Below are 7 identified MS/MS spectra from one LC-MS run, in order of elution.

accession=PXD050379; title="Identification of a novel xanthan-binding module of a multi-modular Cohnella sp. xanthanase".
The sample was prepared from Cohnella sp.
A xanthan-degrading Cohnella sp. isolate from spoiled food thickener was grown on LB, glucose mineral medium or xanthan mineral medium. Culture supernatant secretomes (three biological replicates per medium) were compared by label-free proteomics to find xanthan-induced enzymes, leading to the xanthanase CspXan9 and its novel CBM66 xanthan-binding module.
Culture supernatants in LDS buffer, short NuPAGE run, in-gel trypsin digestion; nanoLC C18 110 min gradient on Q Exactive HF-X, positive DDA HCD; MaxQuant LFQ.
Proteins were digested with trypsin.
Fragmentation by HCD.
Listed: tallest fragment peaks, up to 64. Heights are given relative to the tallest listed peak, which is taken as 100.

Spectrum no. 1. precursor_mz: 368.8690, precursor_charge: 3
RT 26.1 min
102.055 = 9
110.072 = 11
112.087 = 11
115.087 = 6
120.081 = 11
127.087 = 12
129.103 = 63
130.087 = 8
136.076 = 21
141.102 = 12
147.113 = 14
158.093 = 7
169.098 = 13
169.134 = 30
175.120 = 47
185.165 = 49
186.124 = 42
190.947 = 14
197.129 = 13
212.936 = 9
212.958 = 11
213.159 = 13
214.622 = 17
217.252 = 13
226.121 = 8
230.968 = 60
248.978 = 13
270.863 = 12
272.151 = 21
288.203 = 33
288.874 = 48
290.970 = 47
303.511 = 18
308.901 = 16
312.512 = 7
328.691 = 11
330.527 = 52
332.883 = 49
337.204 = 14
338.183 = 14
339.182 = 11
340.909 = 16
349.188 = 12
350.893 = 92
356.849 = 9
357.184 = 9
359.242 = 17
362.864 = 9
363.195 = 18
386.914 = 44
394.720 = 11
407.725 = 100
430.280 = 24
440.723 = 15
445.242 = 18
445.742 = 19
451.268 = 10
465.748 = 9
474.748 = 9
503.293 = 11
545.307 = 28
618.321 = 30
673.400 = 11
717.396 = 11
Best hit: DRRPELYR
Conf.: highly likely, 90%
Calculated monoisotopic mass: 1103.5836 Da | Protein: N-carbamoylputrescine amidase (aguB, A0ABT6TQ05) | Precursor neutral mass: 1103.585 Da
Fragment annotation:
* 102.055 = imm(E)
* 112.087 = imm(R-NH3)
* 136.076 = imm(Y)
* 158.093 = y1-NH3
* 175.120 = y1
* 214.622 = b3^2
* 330.527 = y7^3
* 338.183 = y2
* 339.182 = y5^2
* 362.864 = p-H2O^3
* 363.195 = p-NH3^3
* 451.268 = y3
* 465.748 = b7^2

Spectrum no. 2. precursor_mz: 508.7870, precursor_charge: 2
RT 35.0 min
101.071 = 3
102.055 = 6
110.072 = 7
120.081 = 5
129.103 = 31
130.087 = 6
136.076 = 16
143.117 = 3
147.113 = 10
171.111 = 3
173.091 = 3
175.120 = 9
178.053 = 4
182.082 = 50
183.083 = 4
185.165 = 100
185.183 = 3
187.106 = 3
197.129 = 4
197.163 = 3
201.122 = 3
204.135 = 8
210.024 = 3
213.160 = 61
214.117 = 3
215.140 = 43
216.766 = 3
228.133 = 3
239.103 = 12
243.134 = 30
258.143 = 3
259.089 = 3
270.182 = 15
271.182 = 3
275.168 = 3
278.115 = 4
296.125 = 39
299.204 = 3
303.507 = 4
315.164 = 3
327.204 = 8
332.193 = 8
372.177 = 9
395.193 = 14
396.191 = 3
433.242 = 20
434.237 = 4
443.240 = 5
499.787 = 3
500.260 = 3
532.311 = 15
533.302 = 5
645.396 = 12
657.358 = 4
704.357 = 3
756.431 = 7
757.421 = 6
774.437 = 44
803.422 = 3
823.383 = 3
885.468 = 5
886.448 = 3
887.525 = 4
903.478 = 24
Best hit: IEELVTGQK
Conf.: almost certain, 99%
Calculated monoisotopic mass: 1015.5550 Da | Protein: Citrate synthase (citZ, A0ABT6TCM1) | Precursor neutral mass: 1015.559 Da
Fragment annotation:
* 101.071 = imm(Q)
* 102.055 = imm(E)
* 129.103 = y1-H2O
* 130.087 = y1-NH3
* 147.113 = y1
* 215.140 = a2
* 243.134 = b2
* 258.143 = y2-NH3
* 275.168 = y2
* 315.164 = y3-NH3
* 332.193 = y3
* 372.177 = b3
* 433.242 = y4
* 443.240 = y8-H2O^2
* 532.311 = y5
* 645.396 = y6
* 756.431 = y7-H2O
* 774.437 = y7
* 885.468 = y8-H2O
* 886.448 = y8-NH3
* 903.478 = y8

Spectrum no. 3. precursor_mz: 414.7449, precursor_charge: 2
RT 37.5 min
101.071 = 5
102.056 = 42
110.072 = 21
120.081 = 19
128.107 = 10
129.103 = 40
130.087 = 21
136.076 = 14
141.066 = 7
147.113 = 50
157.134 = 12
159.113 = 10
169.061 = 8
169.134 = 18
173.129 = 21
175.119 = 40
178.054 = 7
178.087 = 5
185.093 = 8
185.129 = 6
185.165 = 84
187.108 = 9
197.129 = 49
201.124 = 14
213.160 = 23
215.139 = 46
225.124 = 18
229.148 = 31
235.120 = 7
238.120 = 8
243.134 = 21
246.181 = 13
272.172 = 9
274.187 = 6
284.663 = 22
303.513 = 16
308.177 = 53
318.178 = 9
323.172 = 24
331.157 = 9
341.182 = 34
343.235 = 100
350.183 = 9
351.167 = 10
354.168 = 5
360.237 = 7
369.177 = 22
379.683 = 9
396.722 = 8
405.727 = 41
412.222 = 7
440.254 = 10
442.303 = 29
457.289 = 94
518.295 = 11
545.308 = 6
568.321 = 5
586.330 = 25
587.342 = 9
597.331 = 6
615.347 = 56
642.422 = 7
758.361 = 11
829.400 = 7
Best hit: EGSLVPVK
Conf.: almost certain, 99%
Calculated monoisotopic mass: 827.4753 Da | Protein: Nicotinamide phosphoribosyltransferase (KB449_27480, A0ABT6TPE8) | Precursor neutral mass: 827.475 Da
Fragment annotation:
* 102.056 = a1
* 129.103 = y1-H2O
* 130.087 = y1-NH3
* 147.113 = y1
* 169.061 = b2-H2O
* 246.181 = y2
* 343.235 = y3
* 369.177 = b4-H2O
* 442.303 = y4
* 642.422 = y6

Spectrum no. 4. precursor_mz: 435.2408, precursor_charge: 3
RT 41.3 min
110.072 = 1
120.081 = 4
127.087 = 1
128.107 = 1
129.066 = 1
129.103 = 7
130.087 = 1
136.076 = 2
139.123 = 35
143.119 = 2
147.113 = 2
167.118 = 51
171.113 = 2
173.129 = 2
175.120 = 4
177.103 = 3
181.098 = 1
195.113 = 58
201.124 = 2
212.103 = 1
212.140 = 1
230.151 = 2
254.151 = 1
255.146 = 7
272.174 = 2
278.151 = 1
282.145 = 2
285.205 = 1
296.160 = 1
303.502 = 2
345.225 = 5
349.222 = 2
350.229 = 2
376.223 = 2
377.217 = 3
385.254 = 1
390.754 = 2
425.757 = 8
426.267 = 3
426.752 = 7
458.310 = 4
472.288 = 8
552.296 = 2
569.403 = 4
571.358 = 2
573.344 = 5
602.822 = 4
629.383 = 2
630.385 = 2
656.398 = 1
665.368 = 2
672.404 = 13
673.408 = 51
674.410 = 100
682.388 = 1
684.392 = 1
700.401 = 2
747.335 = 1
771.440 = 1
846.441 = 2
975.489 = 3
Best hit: VTKEC[Carbamidomethyl]LDIGIR
Conf.: highly likely, 90%
Calculated monoisotopic mass: 1302.6966 Da | Protein: Methionine aminopeptidase (map, A0ABT6TCK9) | Precursor neutral mass: 1302.701 Da
Fragment annotation:
* 173.129 = a2
* 175.120 = y1
* 201.124 = b2
* 345.225 = y3
* 458.310 = y4
* 552.296 = y9^2
* 573.344 = y5
* 602.822 = y10^2
* 846.441 = y7
* 975.489 = y8

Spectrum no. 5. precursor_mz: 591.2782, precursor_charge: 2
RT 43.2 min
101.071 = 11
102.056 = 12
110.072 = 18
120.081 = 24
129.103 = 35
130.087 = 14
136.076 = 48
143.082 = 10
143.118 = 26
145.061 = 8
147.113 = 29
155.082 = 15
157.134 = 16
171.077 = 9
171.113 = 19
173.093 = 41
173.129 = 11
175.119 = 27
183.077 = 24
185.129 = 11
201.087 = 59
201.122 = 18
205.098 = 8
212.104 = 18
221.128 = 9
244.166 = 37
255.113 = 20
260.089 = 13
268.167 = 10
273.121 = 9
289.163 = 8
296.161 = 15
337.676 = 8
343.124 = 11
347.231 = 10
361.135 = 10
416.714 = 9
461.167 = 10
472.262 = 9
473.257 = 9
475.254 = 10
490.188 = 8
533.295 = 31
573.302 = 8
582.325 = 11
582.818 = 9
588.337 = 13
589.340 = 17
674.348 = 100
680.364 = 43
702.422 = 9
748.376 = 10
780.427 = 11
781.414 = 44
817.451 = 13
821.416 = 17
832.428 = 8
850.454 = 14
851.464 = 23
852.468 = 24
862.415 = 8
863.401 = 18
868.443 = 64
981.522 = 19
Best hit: SGDTFPSLSDR
Conf.: almost certain, 99%
Calculated monoisotopic mass: 1180.5360 Da | Protein: N-acetylmuramoyl-L-alanine amidase (KB449_11295, A0ABT6TI73) | Precursor neutral mass: 1180.542 Da
Fragment annotation:
* 120.081 = imm(F)
* 145.061 = b2
* 175.119 = y1
* 260.089 = b3
* 273.121 = y2-NH3
* 337.676 = y6^2
* 343.124 = b4-H2O
* 361.135 = b4
* 674.348 = y6
* 821.416 = y7

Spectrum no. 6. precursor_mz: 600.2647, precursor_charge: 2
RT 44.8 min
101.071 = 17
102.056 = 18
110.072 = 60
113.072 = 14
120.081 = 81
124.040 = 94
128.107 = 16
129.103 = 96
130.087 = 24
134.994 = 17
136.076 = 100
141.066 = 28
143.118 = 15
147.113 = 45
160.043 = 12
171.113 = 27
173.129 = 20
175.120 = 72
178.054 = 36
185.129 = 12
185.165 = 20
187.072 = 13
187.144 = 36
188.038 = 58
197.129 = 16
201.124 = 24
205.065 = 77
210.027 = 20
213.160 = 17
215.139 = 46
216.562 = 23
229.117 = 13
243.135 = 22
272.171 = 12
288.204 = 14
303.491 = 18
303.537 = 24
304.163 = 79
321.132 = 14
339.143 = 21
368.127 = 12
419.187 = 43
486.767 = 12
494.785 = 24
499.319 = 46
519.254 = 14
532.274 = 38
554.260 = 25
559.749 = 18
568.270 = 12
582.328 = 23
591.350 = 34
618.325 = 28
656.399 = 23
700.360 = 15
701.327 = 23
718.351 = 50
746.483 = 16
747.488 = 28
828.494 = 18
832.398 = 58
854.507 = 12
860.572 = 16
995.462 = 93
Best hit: GM[Oxidation]YNWIDER
Conf.: almost certain, 99%
Calculated monoisotopic mass: 1198.5077 Da | Protein: Cytochrome b6 (KB449_11085, A0ABT6TG17) | Precursor neutral mass: 1198.515 Da
Fragment annotation:
* 102.056 = imm(E)
* 136.076 = imm(Y)
* 141.066 = b2-CH4SO
* 175.120 = y1
* 205.065 = b2
* 304.163 = y2
* 368.127 = b3
* 419.187 = y3
* 532.274 = y4
* 701.327 = y5-NH3
* 718.351 = y5
* 832.398 = y6
* 995.462 = y7

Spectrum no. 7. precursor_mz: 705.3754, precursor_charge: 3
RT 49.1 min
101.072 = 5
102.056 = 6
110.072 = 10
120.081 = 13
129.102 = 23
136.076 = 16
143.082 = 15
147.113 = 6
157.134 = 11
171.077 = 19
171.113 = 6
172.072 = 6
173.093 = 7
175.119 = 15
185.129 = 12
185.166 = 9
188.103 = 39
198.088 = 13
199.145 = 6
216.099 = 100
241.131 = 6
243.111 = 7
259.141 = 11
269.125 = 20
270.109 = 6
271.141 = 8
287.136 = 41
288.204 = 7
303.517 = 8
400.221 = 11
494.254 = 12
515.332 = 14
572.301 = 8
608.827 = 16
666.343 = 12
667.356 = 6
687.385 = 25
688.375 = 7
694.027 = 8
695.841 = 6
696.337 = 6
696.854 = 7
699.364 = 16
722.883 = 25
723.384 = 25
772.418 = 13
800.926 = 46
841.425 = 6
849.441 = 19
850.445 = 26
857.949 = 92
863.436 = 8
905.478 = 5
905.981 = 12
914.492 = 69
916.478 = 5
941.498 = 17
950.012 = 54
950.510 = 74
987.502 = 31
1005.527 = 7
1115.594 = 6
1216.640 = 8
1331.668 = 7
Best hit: NTALNGVLDTKHYGDILNR
Conf.: almost certain, 99%
Calculated monoisotopic mass: 2113.0916 Da | Precursor neutral mass: 2113.104 Da
Fragment annotation:
* 110.072 = imm(H)
* 136.076 = imm(Y)
* 157.134 = internal AL-CO
* 172.072 = internal NG
* 173.093 = internal TA
* 175.119 = y1
* 185.129 = internal AL
* 188.103 = a2
* 198.088 = b2-H2O
* 216.099 = b2
* 259.141 = a3
* 269.125 = b3-H2O
* 270.109 = b3-NH3
* 271.141 = internal NGV
* 287.136 = b3
* 400.221 = b4
* 494.254 = y8^2
* 515.332 = y4
* 608.827 = y10^2
* 666.343 = y11^2
* 667.356 = y18^3
* 687.385 = y6
* 699.364 = p-H2O^3
* 722.883 = y12^2
* 723.384 = y12^2 iso1
* 772.418 = y13^2
* 800.926 = y14^2
* 849.441 = y15-NH3^2
* 850.445 = y7
* 857.949 = y15^2
* 905.478 = y16-H2O^2
* 905.981 = y16-NH3^2
* 914.492 = y16^2
* 941.498 = y17-NH3^2
* 950.012 = y17^2
* 950.510 = y17^2 iso1
* 987.502 = y8
* 1115.594 = y9
* 1216.640 = y10
* 1331.668 = y11